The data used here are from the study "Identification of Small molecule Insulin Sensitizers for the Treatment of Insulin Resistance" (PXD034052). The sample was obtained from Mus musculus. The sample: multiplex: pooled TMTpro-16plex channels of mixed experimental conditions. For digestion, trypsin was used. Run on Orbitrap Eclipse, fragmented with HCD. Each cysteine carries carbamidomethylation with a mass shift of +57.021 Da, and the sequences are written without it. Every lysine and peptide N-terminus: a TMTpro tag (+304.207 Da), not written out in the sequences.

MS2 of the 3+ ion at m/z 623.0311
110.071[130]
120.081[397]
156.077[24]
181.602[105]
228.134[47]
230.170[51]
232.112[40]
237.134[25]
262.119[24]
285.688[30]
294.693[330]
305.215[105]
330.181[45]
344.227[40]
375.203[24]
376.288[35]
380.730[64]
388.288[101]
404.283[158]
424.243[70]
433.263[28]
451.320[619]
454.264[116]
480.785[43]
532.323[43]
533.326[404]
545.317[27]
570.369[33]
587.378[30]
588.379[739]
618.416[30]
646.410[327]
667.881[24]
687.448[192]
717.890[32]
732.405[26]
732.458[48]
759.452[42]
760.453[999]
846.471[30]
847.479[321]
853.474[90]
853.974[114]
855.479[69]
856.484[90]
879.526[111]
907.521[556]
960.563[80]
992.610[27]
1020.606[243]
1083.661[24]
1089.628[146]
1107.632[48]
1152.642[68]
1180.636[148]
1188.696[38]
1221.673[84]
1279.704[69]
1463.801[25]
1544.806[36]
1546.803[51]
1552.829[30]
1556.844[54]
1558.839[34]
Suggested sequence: VEINFLCVHK
How sure: 99%
Mods: only the fixed ones; Elemental formula: C73[13C]14H141N17[15N]4O21S; Monoisotopic mass: 1866.0683 Da; Mass error: +1.7 ppm; Matched intensity: 81%; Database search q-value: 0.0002; Neutral mass: 1866.071 Da; Cleavage: one end was not made by the enzyme
Annotated peaks: 451.32 y1, 588.38 y2, 294.69 y2 2+, 687.45 y3, 344.23 y3 2+, 847.48 y4, 424.24 y4 2+, 960.56 y5, 480.79 y5 2+, 1107.63 y6, 1221.67 y7, 667.88 y8 2+, 1463.80 y9, 732.41 y9 2+, 404.28 b1, 533.33 b2, 646.41 b3, 760.45 b4, 907.52 b5, 1020.61 b6, 1180.64 b7, 1279.70 b8, 570.37 y2-H2O, 376.29 a1, 618.42 a3, 732.46 a4, 879.53 a5, 992.61 a6, 1152.64 a7, 228.13 internal-IN, 237.13 internal-VH, 262.12 internal-NF, 375.20 internal-INF, 110.07 immonium H, 120.08 immonium F, 305.22 cleaved tag